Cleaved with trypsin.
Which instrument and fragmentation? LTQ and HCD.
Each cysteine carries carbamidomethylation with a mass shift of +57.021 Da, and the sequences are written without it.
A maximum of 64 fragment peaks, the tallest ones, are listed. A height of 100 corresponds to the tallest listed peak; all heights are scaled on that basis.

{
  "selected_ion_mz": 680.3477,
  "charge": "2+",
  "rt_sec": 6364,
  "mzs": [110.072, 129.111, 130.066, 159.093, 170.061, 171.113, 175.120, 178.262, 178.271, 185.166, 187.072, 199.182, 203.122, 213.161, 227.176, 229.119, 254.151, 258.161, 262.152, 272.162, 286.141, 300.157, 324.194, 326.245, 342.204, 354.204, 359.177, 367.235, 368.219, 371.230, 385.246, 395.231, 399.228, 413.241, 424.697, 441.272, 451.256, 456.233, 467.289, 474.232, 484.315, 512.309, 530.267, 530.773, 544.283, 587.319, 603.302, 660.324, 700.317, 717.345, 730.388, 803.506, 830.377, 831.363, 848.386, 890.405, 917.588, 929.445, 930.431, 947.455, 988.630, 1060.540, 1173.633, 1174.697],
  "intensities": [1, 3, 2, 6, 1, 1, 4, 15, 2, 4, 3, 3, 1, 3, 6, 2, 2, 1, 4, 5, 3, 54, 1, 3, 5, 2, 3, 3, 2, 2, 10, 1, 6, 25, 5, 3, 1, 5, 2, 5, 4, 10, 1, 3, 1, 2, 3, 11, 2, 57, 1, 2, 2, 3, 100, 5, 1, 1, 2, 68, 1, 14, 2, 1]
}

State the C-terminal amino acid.
That is arginine (R).

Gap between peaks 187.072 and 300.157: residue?
Subtraction gives 113.085, which matches the residue mass of leucine or isoleucine (L/I) (113.084).

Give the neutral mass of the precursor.
With 1.00728 as the proton mass, (m/z − 1.00728) × 2 = 1358.681 Da.

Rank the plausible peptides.
1. ADLLVMGGFGHSR | high

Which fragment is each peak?
imm. H (110.072), y1 (175.120), internal-LV-CO (185.166), b2 (187.072), internal-LL-CO (199.182), internal-LV (213.161), internal-LL (227.176), internal-DL (229.119), y2 (262.152), a3 (272.162), b3 (300.157), internal-LLV (326.245), internal-DLL (342.204), y7^2 (359.177), a4 (385.246), b4-H2O (395.231), b4 (413.241), y8^2 (424.697), internal-DLLV (441.272), y4 (456.233), y9^2 (474.232), a5 (484.315), b5 (512.309), y10^2 (530.773), y11^2 (587.319), y5 (603.302), y6 (660.324), y7-NH3 (700.317), y7 (717.345), y8-H2O (830.377), y8-NH3 (831.363), y8 (848.386), y9-H2O (929.445), y9-NH3 (930.431), y9 (947.455), y10 (1060.540), y11 (1173.633)

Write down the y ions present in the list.
y1, y2, y4, y5, y6, y7, y8, y9, y10 and y11.

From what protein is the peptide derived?
Universal stress UspA protein (RHE_PC00109, Q2K1F4), residues 237 to 249.

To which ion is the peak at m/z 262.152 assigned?
m/z 262.152 represents y2, namely the last 2 residues (SR), charge 1+.